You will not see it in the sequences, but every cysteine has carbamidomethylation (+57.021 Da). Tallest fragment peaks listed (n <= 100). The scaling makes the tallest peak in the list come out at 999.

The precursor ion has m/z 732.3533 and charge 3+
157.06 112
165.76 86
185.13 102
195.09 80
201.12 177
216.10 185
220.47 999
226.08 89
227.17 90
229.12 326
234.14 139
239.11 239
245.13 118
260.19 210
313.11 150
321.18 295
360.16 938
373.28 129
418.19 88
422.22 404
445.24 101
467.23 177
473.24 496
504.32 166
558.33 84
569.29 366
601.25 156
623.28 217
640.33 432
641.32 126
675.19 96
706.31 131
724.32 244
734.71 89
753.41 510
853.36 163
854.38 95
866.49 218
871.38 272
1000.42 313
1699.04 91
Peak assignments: y2 +SK 234.14, y3 +S 321.18, y4 +T 422.22, y5 +F 569.29, y6 +A 640.33, y7 +L 753.41, y8 +I 866.49, b2 +HT 239.11, b4 +ID 467.23, b8 871.38, b9 +E 1000.42, b11^2 +NS 601.25, b6-18 623.28, b7-18 724.32, b8-18 853.36, int. LA 185.13, int. ID-28 201.12, int. SQ 216.10, int. IL 227.17, int. ID 229.12
Proposed peptide: HTIDSSTEENSQILAFTSSK (very high)
PTMs: none; Formula: C92H147N25O37; Mass error: -0.4 ppm; Cleavages seen: 12 of 19; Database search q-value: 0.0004; Protein: E3 ubiquitin-protein ligase linker protein MMS1 (MMS1, Q06211); Position in protein: 526-545; Protein's organism: Saccharomyces cerevisiae; Neutral mass: 2194.038 Da

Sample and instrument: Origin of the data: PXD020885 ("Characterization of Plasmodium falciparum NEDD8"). Source species: Saccharomyces cerevisiae. Recorded for this sample: strain: BY4741; material: anti-HA immunoprecipitate of cell lysate; genotype: rub1 deletion expressing HA-tagged yeast Rub1; treatment: anti-HA immunoprecipitation; medium: YPD; extract: in-gel tryptic digest. Enzyme: trypsin. The mass spectrometer used was Q Exactive HF, with HCD as the fragmentation method.